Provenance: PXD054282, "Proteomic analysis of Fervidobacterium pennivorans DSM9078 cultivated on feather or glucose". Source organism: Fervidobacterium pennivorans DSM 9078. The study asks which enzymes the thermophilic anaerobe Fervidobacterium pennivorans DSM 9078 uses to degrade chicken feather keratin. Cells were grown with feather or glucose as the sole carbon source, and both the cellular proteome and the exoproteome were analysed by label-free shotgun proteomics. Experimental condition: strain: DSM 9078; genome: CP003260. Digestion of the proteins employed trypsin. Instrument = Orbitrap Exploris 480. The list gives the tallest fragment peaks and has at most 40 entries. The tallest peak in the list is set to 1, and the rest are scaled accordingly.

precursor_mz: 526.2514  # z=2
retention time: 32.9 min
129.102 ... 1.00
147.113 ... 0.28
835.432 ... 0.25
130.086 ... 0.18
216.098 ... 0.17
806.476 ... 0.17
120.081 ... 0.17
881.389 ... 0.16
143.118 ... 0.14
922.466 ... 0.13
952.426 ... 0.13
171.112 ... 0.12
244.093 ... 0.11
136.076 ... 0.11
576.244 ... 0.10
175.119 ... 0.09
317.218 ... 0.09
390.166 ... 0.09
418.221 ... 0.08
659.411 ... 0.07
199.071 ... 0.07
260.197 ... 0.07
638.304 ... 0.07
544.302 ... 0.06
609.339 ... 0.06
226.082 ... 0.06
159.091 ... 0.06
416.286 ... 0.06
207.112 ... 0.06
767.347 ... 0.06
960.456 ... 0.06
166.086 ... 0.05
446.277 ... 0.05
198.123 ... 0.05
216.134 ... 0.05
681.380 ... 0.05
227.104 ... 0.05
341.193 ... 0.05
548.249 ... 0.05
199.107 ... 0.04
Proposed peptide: VANENYWR - almost certain, 99%
Mods: none; Chemical formula: C47H66N14O14; Explained intensity: 20%; Backbone bonds with an ion: 5 of 7; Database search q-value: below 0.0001; Measured neutral mass: 1050.488 Da; Specificity: one end was not made by the enzyme; Residues whose order the peaks leave open: N5-W7
Interpreted peaks: 136.076 immonium Y, 143.118 a2, 159.091 immonium W, 171.112 b2, 175.119 y1, 638.304 y4, 767.347 y5, 881.389 y6, 952.426 y7